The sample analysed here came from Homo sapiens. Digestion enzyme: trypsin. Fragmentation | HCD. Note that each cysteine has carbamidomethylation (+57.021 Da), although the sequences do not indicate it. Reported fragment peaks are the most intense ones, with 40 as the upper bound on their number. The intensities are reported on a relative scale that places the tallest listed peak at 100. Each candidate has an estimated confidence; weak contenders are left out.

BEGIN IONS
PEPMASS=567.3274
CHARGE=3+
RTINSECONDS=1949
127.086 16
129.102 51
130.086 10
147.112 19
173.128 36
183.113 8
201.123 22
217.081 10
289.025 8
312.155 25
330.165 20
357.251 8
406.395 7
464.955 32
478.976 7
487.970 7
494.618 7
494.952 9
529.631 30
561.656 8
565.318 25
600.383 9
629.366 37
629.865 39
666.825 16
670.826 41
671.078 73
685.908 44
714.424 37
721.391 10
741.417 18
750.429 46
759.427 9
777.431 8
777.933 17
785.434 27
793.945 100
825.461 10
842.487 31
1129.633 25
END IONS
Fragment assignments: 147.11: y1, 357.25: y3, 600.38: y5, 714.42: y6, 842.49: y7, 1129.63: y10, 565.32: y10(2+), 629.37: y11(2+), 685.91: y12(2+), 750.43: y13(2+), 793.95: y14(2+), 529.63: y14(3+), 201.12: b2, 330.17: b3, 759.43: b7, 777.43: b14(2+), 129.10: y1-18, 130.09: y1-17, 825.46: y7-17, 785.43: y14-17(2+), 183.11: b2-18, 312.16: b3-18, 741.42: b7-18, 173.13: a2, 561.66: p-17(3+), 217.08: int SE, 629.87: y11(2+) M+1
Call: LSELKSTVQNSRPIK 99%
Monoisotopic mass: 1698.9628 Da
Precursor error: -1.4 ppm
Bonds covered: 11 of 14
Protein's organism: Homo sapiens
Neutral mass: 1698.960 Da
Order taken from the database: S6-T7, S11-R12, P13-I14